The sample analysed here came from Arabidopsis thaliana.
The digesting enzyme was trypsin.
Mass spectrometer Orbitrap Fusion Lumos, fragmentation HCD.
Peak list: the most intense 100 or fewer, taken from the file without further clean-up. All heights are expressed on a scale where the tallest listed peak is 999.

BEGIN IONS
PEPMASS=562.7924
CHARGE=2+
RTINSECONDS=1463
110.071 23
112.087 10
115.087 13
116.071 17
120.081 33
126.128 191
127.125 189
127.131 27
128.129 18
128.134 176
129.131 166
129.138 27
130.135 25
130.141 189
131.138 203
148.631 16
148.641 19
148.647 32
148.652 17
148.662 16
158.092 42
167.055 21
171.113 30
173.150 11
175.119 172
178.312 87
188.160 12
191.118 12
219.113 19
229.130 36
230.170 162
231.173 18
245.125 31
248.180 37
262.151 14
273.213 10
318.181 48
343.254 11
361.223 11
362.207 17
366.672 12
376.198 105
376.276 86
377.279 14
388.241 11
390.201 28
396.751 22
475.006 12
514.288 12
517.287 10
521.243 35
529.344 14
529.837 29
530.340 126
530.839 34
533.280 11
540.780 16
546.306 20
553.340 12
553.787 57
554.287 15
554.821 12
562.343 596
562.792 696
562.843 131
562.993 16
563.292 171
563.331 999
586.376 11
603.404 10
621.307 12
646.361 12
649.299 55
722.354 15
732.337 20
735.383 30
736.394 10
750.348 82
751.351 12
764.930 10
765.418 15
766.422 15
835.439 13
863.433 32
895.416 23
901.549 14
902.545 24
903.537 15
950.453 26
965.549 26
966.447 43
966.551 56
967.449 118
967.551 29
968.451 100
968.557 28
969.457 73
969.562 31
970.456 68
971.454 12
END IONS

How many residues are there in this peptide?
It has 7 residues.

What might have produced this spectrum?
[TMT6plex]-C[Carbamidomethyl]MQTLSR, probability 0.98

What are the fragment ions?
112.087 R-NH3 immonium, 126.128 tag reporter, 127.125 tag reporter, 127.131 tag reporter, 128.129 tag reporter, 128.134 tag reporter, 129.131 tag reporter, 129.138 tag reporter, 130.135 tag reporter, 130.141 tag reporter, 131.138 tag reporter, 158.092 y1-NH3, 175.119 y1, 230.170 cleaved tag, 231.173 cleaved tag iso1, 245.125 y2-NH3, 262.151 y2, 362.207 a1, 390.201 b1, 521.243 b2, 553.787 p-H2O^2, 554.287 p-H2O^2 iso1, 562.792 p^2, 563.292 p^2 iso1, 621.307 a3, 649.299 b3, 722.354 a4, 732.337 b4-H2O, 735.383 y6, 750.348 b4, 751.351 b4 iso1, 835.439 a5, 863.433 b5

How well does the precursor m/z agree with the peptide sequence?
The calculated m/z equals 562.7913; accordingly, the error equals +1.9 ppm.